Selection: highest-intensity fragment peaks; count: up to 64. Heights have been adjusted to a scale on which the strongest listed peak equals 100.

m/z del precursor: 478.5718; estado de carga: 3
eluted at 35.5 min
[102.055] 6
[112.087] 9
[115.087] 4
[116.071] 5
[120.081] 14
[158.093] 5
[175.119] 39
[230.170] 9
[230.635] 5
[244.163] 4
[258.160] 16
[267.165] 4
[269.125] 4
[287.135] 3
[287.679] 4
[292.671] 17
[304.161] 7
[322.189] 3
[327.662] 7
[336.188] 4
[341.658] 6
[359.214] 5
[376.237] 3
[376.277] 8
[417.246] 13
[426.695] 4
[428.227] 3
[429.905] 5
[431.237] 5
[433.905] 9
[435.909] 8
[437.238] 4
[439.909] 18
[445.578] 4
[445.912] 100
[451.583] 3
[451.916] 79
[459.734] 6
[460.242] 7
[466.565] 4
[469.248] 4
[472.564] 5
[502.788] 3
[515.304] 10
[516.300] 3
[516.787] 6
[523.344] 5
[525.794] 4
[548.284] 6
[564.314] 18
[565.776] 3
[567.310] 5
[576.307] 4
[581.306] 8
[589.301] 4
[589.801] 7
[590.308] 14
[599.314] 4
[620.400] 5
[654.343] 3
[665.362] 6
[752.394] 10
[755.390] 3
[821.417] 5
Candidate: [TMT6plex]-ERS[Phospho]STFLER, 0.98
Chemical formula: C55[13C]4H98N16[15N]O22P
Calculated monoisotopic mass: 1432.6914 Da
Precursor error: +1.5 ppm
Share of listed intensity explained: 54%
Species: Mus musculus
Peak identities:
- 175.119: y1
- 304.161: y2
- 417.246: y3
- 564.314: y4
- 665.362: y5
- 752.394: y6
- 359.214: b1
- 258.160: b2++
- 341.658: b3++
- 565.776: b7++
- 158.093: y1-NH3
- 287.135: y2-NH3
- 821.417: y7-H3PO4
- 292.671: b3-H3PO4++
- 336.188: b4-H3PO4++
- 426.695: b5-H2O++
- 460.242: b6-H3PO4++
- 516.787: b7-H3PO4++
- 581.306: b8-H3PO4++
- 445.912: p-H3PO4+++
- 472.564: p-H2O+++
- 102.055: imm(E)
- 112.087: imm(R-NH3)
- 120.081: imm(F)
- 230.170: intact tag

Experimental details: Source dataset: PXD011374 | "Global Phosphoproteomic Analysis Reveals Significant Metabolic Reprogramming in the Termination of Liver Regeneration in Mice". The sample was obtained from Mus musculus. The study maps protein phosphorylation in mouse liver at day 5 after partial hepatectomy, the termination phase of liver regeneration. It compares this with control liver. Samples were TMT-labelled and pooled, fractionated by high-pH reverse-phase chromatography, and phosphopeptides were enriched before LC-MS/MS. The protease used was trypsin. The spectra come from Q Exactive Plus, and fragmentation was by HCD.